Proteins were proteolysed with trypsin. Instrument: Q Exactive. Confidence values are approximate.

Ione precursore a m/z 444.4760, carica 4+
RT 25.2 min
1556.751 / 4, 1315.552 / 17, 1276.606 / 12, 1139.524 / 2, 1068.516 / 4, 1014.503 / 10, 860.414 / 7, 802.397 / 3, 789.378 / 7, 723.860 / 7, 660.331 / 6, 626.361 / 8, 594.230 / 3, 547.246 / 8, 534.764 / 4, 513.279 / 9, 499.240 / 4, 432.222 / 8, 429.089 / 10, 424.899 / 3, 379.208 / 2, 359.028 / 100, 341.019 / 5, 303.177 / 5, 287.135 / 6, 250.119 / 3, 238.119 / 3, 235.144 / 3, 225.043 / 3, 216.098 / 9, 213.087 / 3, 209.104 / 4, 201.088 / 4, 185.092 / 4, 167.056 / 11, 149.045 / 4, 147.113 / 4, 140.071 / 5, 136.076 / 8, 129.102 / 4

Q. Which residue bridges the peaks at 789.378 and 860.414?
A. A residue mass of 71.037, that of alanine (A), matches the observed gap of 71.036.

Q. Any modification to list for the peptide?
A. The answer is yes: deamidation on N13.

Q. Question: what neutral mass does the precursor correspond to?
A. From (m/z − 1.00728) × 4 we get 1773.875 Da.

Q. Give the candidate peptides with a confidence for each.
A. ISQAVHAAHAEIN(deam)EAGR
Certainty: near certain, 99%
Close rivals: none close

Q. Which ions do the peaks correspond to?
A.
303.177: y3
432.222: y4
547.246: y5
660.331: y6
789.378: y7
860.414: y8
499.240: y9++
1068.516: y10
534.764: y10++
1276.606: y12
723.860: y14++
1556.751: y15-H2O
287.135: SQA internal
379.208: AVHA internal

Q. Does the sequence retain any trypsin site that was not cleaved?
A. None were missed.

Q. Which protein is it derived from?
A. Ovalbumin (SERPINB14, P01012, Gallus gallus), residues 324 to 340.